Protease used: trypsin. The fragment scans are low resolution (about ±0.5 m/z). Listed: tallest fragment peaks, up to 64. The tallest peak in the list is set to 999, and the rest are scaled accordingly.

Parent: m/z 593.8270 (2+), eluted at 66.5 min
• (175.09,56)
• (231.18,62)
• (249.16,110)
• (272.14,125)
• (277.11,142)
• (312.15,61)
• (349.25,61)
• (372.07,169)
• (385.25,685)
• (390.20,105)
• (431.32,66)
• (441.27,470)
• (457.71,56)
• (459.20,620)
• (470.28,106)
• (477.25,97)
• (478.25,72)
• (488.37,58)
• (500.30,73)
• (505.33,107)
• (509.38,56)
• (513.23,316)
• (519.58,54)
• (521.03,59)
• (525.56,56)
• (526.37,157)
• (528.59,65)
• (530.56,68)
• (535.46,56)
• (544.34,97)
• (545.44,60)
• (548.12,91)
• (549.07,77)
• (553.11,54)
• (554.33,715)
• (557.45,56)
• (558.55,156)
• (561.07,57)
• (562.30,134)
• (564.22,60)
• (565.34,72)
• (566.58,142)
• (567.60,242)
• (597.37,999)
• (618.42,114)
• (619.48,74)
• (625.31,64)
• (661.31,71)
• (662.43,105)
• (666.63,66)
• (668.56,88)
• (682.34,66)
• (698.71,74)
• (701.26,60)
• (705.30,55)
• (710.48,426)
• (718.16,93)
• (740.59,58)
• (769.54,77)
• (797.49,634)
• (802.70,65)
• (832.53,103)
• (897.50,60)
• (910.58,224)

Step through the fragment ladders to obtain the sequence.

The uncharged mass of the precursor at m/z 593.8270 (2+) is 1185.639 Da.

Starting from water plus a proton (19.018), the y series reads from the C-terminus:
y1 175.09: +156.07 = R
y2 272.14: +97.05 = P
y3 385.25: +113.11 = L/I
y4 500.30: +115.05 = D
y5 597.37: +97.07 = P
y6 710.48: +113.11 = L/I
y7 797.49: +87.01 = S
y8 910.58: +113.09 = L/I
Gap from the last y ion to MH+: 276.07 = a gap that fits E + F, or E + M(+15.99), or L/I + Y (order open)

b ladder from the N-terminus, baseline proton = 1.007:
b2 277.11: +276.10 = a gap that fits E + F, or E + M(+15.99), or L/I + Y (order open)
b3 390.20: +113.09 = L/I
b4 477.25: +87.05 = S

That gives [276.10 Da]LSLPDLPR; these steps do not settle the rest. I and L are not distinguished.

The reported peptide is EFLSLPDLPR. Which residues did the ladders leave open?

276.10: EF, 276.111 by calculation
Whole peptide: calculated 1185.639 Da, measured 1185.639.

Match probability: 0.99
Identified fragments:
175.09	y1
249.16	a2
272.14	y2
277.11	b2
372.07	b3-H2O
385.25	y3
390.20	b3
459.20	b4-H2O
477.25	b4
500.30	y4
562.30	a5
597.37	y5
710.48	y6
797.49	y7
897.50	b8-H2O
910.58	y8